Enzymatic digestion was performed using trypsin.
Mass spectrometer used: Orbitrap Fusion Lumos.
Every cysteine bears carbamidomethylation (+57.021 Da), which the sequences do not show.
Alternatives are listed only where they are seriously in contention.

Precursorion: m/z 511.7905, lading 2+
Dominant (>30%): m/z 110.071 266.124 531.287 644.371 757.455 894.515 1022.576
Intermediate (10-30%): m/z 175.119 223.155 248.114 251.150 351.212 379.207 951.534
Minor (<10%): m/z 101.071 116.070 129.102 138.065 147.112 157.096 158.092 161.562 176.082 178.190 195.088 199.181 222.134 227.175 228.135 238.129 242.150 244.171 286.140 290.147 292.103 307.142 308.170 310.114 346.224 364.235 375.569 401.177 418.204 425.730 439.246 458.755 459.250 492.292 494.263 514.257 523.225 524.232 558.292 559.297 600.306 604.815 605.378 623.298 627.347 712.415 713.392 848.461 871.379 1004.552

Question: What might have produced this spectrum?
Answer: AGHLILQDR
Posterior probability: 99%

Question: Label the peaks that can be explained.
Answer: 101.071 is a2 | 110.071 is immonium H | 158.092 is y1-NH3 | 175.119 is y1 | 195.088 is internal GH | 199.181 is internal LI-CO | 223.155 is internal HL-CO | 227.175 is internal LI | 238.129 is a3 | 242.150 is internal LQ | 248.114 is b3-H2O | 251.150 is internal HL | 266.124 is b3 | 290.147 is y2 | 308.170 is internal GHL | 351.212 is a4 | 364.235 is internal HLI | 379.207 is b4 | 401.177 is y3-NH3 | 418.204 is y3 | 439.246 is y7-NH3 2+ | 492.292 is b5 | 514.257 is y4-NH3 | 531.287 is y4 | 605.378 is b6 | 627.347 is y5-NH3 | 644.371 is y5 | 757.455 is y6 | 848.461 is b8 | 894.515 is y7 | 951.534 is y8 | 1022.576 is p

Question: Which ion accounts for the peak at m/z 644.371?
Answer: Identity of m/z 644.371: y5 - the last 5 residues (ILQDR), charge 1+.

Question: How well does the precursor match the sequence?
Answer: Using the theoretical m/z of 511.7907, one obtains an error of -0.4 ppm.

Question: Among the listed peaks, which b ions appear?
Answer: b3, b4, b5, b6 and b8.